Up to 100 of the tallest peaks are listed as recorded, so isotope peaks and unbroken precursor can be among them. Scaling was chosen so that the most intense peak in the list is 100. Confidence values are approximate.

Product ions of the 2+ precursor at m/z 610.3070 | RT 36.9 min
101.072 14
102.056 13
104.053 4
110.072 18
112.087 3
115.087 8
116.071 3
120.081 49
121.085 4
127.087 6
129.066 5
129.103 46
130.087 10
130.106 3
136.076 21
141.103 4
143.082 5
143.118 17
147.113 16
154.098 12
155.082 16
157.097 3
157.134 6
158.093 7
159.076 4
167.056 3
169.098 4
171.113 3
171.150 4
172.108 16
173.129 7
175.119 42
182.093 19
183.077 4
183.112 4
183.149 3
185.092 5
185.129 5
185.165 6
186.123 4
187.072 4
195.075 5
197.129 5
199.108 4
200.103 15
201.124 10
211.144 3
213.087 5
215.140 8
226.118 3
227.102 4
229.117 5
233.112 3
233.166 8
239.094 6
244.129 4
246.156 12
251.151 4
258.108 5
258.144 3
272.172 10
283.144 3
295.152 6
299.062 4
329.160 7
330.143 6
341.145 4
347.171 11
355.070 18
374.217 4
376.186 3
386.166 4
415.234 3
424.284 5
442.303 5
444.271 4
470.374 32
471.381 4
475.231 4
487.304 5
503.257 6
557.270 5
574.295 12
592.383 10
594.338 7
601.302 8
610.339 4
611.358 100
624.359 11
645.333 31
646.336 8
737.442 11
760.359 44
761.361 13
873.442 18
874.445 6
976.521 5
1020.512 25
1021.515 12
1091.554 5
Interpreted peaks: 175.12 y1 +R, 246.16 y2 +A, 503.26 y4 +QE, 574.30 y5 +A, 645.33 y6 +A, 760.36 y7 +D, 873.44 y8 +I, 1020.51 y9 +F, 1091.55 y10 +A, 200.10 b2 +QA, 347.17 b3 +F, 158.09 y1-NH3, 182.09 b2-H2O, 183.08 b2-NH3, 329.16 b3-H2O, 330.14 b3-NH3, 557.27 b5-H2O, 101.07 a1, 172.11 a2, 601.30 prec-H2O++, 115.09 int AA-CO, 143.08 int AA, 159.08 int DA-CO, 187.07 int DA, 201.12 int ID-CO, 229.12 int ID, 258.11 int QE, 376.19 int FID, 386.17 int DAAQ, 102.06 immonium E, 112.09 immonium R-NH3, 120.08 immonium F, 121.09 immonium F isotope, 646.34 y6 isotope, 761.36 y7 isotope, 874.45 y8 isotope, 1021.52 y9 isotope
Potential peptides:
#1 QAFIDAAQEAR, very high
Molecular formula: C52H82N16O18 | Calculated monoisotopic mass: 1218.5993 Da | Precursor error: +0.1 ppm | Protein's organism: Homo sapiens | Precursor neutral mass: 1218.599 Da | Order taken from the database: Q8-E9

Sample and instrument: This sample is of Homo sapiens origin. MS2 fragmentation method: HCD.